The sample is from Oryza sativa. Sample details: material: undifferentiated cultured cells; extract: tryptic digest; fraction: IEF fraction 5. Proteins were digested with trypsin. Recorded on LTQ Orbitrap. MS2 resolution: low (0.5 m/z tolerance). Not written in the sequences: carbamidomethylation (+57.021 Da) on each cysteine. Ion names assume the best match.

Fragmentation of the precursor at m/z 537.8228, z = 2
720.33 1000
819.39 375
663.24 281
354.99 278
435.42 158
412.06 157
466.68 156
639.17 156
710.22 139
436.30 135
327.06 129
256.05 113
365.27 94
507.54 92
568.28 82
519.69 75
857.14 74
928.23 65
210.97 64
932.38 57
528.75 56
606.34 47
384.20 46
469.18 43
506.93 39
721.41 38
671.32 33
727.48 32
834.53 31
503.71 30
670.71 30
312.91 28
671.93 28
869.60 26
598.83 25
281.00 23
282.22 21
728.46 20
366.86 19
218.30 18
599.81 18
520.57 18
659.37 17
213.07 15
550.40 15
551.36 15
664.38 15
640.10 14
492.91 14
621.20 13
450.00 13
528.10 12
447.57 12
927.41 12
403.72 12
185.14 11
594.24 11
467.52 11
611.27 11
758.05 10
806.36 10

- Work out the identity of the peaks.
  365.27,y3
606.34,y6
663.24,y7
720.33,y8
819.39,y9
932.38,y10
466.68,y10^2+
256.05,b3
354.99,b4
412.06,b5
469.18,b6
568.28,b7
639.17,b8
710.22,b9
928.23,b11
327.06,a4
384.20,a5
528.75,precursor-H2O^2+
640.10,b8 M+1
664.38,y7 M+1
721.41,y8 M+1

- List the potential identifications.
  1. AALVGGVAAFAK	confident

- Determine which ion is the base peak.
  The peak at m/z 720.33 comes from y8, that is, the last 8 residues (GGVAAFAK), charge 1+.

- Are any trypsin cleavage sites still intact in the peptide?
  Zero missed sites.

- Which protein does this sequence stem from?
  Uncharacterized protein (OsI_21683, B8B2R3), residues 11 to 22.